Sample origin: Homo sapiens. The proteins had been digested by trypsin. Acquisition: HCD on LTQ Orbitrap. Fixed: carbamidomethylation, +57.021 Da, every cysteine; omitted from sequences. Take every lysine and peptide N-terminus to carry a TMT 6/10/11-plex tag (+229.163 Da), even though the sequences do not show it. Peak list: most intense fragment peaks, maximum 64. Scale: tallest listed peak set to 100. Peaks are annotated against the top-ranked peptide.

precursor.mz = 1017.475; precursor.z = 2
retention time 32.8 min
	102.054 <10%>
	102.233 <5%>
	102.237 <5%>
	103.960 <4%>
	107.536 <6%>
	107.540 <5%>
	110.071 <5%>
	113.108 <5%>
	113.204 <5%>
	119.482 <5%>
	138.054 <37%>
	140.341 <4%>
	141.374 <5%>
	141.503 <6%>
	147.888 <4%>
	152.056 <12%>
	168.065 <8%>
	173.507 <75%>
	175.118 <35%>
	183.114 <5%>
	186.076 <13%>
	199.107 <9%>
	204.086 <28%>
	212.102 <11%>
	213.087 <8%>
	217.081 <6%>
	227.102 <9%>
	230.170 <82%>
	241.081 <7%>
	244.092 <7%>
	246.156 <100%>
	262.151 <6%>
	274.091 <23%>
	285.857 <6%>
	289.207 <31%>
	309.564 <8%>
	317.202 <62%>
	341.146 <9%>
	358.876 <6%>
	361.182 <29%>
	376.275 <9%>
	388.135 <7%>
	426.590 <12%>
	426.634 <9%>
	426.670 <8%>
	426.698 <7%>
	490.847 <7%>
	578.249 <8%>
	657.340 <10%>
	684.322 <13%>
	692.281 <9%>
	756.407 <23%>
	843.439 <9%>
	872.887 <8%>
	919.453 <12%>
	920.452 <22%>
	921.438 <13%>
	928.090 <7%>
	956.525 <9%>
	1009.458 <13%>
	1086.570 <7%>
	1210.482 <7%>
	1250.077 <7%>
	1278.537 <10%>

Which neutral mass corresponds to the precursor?
It is 2032.935 Da, since (m/z − 1.00728) × 2 gives that value.

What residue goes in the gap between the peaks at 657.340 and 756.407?
It works out to 99.067, which fits valine (V) (residue mass 99.068).

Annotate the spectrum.
imm E 102.054, y1 175.118, intact tag 230.170, y2 246.156, a1 289.207, b1 317.202, internal PNE 341.146, y3 361.182, b4 657.340, y6 692.281, b5 756.407, b6 843.439, b7 956.525, y11 1278.537

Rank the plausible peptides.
{"SPNEVSLEQESEDDAR": "high, 99%"}

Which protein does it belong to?
FERM, ARHGEF and pleckstrin domain-containing protein 2 (FARP2, O94887), residues 876 to 891.

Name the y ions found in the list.
y1, y2, y3, y6 and y11.

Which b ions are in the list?
b1, b4, b5, b6 and b7.

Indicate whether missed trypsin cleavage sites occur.
No missed sites.